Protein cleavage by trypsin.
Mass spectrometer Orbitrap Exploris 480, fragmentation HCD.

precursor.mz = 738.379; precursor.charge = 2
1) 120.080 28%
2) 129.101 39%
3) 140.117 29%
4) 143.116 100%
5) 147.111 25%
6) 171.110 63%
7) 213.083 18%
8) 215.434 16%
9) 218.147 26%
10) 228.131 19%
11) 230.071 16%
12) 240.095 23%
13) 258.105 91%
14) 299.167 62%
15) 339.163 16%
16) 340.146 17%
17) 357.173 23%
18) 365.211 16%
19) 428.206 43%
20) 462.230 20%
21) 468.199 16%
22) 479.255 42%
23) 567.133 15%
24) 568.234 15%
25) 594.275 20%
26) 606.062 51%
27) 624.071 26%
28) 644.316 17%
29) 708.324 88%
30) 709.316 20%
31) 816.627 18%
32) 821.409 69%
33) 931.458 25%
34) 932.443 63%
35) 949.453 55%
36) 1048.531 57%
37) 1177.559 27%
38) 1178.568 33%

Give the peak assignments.
147.111 -> y1 +K, 218.147 -> y2 +A, 365.211 -> y3 +F, 479.255 -> y4 +N, 594.275 -> y5 +D, 708.324 -> y6 +N, 821.409 -> y7 +I, 949.453 -> y8 +Q, 1048.531 -> y9 +V, 1177.559 -> y10 +E, 171.110 -> b2 +GL, 299.167 -> b3 +Q, 428.206 -> b4 +E, 129.101 -> y1-H2O, 462.230 -> y4-NH3, 931.458 -> y8-H2O, 932.443 -> y8-NH3, 644.316 -> y11-H2O++, 143.116 -> a2, 228.131 -> int VQ, 240.095 -> int QE-H2O, 258.105 -> int QE, 339.163 -> int QEV-H2O, 357.173 -> int QEV, 120.080 -> imm. F, 1178.568 -> y10 M+1

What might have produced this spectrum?
GLQEVQINDNFAK (confidence 99%)

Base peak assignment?
The identity of the m/z 143.116 peak is a2: the first 2 residues (GL), charge 1+, minus CO.